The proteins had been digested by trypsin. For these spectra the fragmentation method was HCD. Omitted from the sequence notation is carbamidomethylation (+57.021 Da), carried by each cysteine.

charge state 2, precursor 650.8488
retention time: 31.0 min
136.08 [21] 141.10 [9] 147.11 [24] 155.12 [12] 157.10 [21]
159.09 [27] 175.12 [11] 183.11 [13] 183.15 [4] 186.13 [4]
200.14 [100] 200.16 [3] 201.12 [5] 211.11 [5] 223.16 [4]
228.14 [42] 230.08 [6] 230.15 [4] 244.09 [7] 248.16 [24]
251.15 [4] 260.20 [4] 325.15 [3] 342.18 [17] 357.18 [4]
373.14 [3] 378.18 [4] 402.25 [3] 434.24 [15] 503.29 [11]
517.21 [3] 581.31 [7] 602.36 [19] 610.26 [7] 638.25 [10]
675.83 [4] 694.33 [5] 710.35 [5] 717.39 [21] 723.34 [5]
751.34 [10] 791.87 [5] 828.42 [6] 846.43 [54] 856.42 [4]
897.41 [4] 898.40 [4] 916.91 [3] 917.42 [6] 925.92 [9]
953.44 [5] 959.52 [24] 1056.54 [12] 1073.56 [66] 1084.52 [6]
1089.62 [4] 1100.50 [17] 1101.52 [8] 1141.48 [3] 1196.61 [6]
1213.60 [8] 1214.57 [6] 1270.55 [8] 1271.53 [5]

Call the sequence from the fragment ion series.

The precursor at m/z 650.8488, charge 2+, has a neutral mass of 1299.683 Da.

y series, reading in from the C-terminus, initial value water plus a proton (19.018):
y1 175.12: +156.10 = R
y3 402.25: +227.13 = perhaps A + R, or L/I + N, or Q + V (order unknown)
y4 503.29: +101.04 = T
y5 602.36: +99.07 = V
y6 717.39: +115.03 = D
y7 846.43: +129.04 = E
y8 959.52: +113.09 = L/I
y9 1073.56: +114.04 = N
From the last y ion to the whole peptide (MH+): 227.13 = perhaps A + R, or L/I + N, or Q + V (order unknown)

With a proton (1.007) as the starting point, the b ladder from the N-terminus reads:
b2 228.14: +227.13 = perhaps A + R, or L/I + N, or Q + V (order unknown)
b3 342.18: +114.04 = N

That gives (227.13 Da)NLEDVT(227.13 Da)R; these steps do not settle the rest. Each L may be isoleucine.

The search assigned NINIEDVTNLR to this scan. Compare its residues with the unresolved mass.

227.13 = NI (calculated 227.127)
227.13 = NL (calculated 227.127)
The peptide's calculated mass is 1299.678 Da.

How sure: very strong
Ions assigned: 200.14 = a2, 1073.56 = y9, 846.43 = y7, 228.14 = b2, 959.52 = y8, 717.39 = y6, 602.36 = y5, 342.18 = b3, 183.11 = internal VT-H2O, 1056.54 = y9-NH3, 175.12 = y1, 503.29 = y4, 828.42 = y7-H2O, 201.12 = internal VT, 211.11 = b2-NH3, 325.15 = b3-NH3, 402.25 = y3
Looks chimeric with: VGAENEHIFNEEFWTK [z=3] - 147.11 = y1, 157.10 = b2, 248.16 = y2, 357.18 = b4, 434.24 = y3, 581.31 = y4, 710.35 = y5, 953.44 = y7, 1100.50 = y8